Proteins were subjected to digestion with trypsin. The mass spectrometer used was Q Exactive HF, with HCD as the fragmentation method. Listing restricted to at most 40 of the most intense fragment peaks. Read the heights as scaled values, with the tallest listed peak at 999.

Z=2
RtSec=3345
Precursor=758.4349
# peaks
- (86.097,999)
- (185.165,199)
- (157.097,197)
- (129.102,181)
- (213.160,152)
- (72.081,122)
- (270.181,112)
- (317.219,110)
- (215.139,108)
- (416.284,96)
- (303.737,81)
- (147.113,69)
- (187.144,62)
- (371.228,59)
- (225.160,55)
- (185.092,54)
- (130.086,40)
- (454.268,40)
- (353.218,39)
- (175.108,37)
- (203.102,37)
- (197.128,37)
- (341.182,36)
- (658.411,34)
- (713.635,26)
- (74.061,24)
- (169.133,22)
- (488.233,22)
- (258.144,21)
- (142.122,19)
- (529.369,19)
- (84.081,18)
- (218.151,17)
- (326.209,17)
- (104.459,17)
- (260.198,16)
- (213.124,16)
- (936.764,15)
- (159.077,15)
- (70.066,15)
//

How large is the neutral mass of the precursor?
1514.855 Da, the result of (m/z minus 1.00728) times 2.

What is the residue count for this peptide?
Residues: 15.

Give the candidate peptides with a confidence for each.
GVLTTGTEVEIVGLK
How sure: 99%
Runners-up: none found

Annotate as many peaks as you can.
* 72.081 = imm V
* 74.061 = imm T
* 84.081 = imm K-NH3
* 86.097 = imm L/I
* 129.102 = a2
* 130.086 = y1-NH3
* 147.113 = y1
* 157.097 = b2
* 159.077 = TG internal
* 175.108 = TT-CO internal
* 185.092 = TT-H2O internal
* 185.165 = VL-CO internal
* 187.144 = LT-CO internal
* 197.128 = LT-H2O internal
* 203.102 = TT internal
* 213.160 = VL internal
* 215.139 = LT internal
* 260.198 = y2
* 270.181 = b3
* 317.219 = y3
* 353.218 = b4-H2O
* 371.228 = b4
* 416.284 = y4
* 454.268 = b5-H2O
* 529.369 = y5
* 658.411 = y6

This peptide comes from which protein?
Elongation factor Tu (tuf, A0A3F3H228), residues 235 to 249.

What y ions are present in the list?
y1, y2, y3, y4, y5 and y6.